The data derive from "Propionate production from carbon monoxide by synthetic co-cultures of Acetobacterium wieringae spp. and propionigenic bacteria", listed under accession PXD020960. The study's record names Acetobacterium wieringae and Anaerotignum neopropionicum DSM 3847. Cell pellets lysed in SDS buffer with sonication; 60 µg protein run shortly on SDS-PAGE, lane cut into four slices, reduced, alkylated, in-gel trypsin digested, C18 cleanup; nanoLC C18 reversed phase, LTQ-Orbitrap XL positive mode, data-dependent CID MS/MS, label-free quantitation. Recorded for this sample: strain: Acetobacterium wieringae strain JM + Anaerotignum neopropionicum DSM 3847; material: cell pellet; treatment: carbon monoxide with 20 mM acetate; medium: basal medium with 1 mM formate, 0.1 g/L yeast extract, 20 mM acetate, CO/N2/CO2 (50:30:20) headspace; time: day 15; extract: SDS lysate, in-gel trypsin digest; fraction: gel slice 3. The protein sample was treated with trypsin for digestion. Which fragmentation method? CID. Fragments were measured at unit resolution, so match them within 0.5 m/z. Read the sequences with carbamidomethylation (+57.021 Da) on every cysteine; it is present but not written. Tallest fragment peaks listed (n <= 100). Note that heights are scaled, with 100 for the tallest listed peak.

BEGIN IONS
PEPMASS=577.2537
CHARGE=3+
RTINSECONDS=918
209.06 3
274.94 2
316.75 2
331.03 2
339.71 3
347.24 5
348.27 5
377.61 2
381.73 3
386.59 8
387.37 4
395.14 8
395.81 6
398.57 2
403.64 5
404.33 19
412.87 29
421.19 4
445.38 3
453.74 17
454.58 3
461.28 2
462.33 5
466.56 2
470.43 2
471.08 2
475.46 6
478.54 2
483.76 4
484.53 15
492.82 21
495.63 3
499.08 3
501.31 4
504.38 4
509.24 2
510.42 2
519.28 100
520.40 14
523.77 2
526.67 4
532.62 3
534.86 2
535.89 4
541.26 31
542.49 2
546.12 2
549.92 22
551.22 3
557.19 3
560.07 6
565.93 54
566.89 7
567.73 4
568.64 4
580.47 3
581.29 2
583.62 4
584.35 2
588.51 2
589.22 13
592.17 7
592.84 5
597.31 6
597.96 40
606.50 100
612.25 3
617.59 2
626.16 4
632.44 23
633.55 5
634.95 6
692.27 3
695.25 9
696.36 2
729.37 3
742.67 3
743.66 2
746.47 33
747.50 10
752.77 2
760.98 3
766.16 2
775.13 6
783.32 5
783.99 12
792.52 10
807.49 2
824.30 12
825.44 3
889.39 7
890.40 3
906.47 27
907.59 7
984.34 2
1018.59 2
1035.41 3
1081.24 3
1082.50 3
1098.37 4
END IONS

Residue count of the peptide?
15 residues long.

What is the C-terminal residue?
Lysine, symbol K.

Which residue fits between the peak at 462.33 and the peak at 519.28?
The distance between the peaks is 56.95, which fits the residue mass of glycine (G), 57.02.

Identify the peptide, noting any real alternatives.
AHDEQNECNIGDTVK [secure, 99%]

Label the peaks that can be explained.
b2 (209.06); y3 (347.24); b7++ (412.87); y8++ (453.74); y4 (462.33); b8++ (492.82); y5-H2O (501.31); y5 (519.28); y5 M+1 (520.40); b9++ (549.92); b10++ (606.50); y6 (632.44); y6 M+1 (633.55); b12++ (692.27); b6 (695.25); b6 M+1 (696.36); y7 (746.47); y7 M+1 (747.50); b14++ (792.52); b7 (824.30); b7 M+1 (825.44); y8 (906.47); y8 M+1 (907.59); b8 (984.34); y9 (1035.41); b9 (1098.37)

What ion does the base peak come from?
Ion: b10++. m/z: 606.50. Corresponds to the first 10 residues (AHDEQNECNI), charge 2+.

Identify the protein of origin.
Small ribosomal subunit protein uS17 (rpsQ, A0A1F2PMA3, Acetobacterium wieringae), residues 48 to 62.

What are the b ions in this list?
b2, b6, b7, b8, b9, b10, b12 and b14.

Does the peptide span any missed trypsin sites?
None present.